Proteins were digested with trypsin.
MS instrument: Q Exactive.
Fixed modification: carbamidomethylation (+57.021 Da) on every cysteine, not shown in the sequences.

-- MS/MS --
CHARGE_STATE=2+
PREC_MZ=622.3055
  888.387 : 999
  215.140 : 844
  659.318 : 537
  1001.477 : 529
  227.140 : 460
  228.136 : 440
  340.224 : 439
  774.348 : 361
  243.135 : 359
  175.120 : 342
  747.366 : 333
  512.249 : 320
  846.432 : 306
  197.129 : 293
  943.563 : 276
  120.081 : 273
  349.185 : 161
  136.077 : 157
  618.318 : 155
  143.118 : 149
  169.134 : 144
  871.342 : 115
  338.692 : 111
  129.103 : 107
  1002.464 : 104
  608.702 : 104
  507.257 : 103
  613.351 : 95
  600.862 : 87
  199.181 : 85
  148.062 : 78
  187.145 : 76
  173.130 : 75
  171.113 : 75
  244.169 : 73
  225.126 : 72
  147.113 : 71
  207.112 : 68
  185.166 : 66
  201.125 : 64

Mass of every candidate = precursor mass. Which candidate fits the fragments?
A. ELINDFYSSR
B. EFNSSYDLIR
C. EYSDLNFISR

A, ELINDFYSSR. Matches (b and y ions) = 8 for A, 1 for B and 1 for C.

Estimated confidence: 0.99
Marked peaks:
120.08 → F immonium
136.08 → Y immonium
175.12 → y1
215.14 → a2
225.13 → b2-H2O
228.14 → internal-IN
243.14 → b2
349.19 → y3
512.25 → y4
659.32 → y5
774.35 → y6
888.39 → y7
1001.48 → y8